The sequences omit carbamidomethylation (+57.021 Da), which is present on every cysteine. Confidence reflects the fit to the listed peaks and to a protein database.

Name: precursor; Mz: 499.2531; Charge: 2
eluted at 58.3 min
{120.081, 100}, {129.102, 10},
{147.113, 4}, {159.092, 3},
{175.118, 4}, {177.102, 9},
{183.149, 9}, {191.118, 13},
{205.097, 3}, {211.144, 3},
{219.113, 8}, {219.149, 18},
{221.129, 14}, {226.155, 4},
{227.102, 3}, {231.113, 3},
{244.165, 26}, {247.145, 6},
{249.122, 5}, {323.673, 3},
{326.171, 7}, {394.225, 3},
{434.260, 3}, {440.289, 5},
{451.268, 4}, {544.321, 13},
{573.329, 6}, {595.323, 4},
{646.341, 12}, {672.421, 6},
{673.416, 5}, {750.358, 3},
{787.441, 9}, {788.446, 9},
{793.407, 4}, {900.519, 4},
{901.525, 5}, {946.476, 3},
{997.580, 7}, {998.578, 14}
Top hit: GFFPDSISK
Assignment confidence: 98%
Modified residues: none
Precursor error: +0.0 ppm
Share of listed intensity explained: 40%
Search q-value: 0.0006
Protein match: Apolipoprotein Ba (apoba, A0A8C4DSJ0)
Observed mass: 996.492 Da
Peaks accounted for:
120.081: immonium F
129.102: y1-H2O
147.113: y1
177.102: a2
205.097: b2
323.673: y6++
434.260: y4
646.341: y6
793.407: y7
Likely also present: VFTFPLDKGAAAVR [z=3] - y1 175.118, b2 247.145, y6 544.321, y8 787.441, y9 900.519, y10 997.580

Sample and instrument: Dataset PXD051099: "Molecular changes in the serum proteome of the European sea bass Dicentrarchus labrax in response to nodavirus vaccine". The sample under study is from Dicentrarchus labrax. Recorded for this sample: material: blood serum. The proteins underwent trypsin digestion. Spectra were acquired on Orbitrap Exploris 480.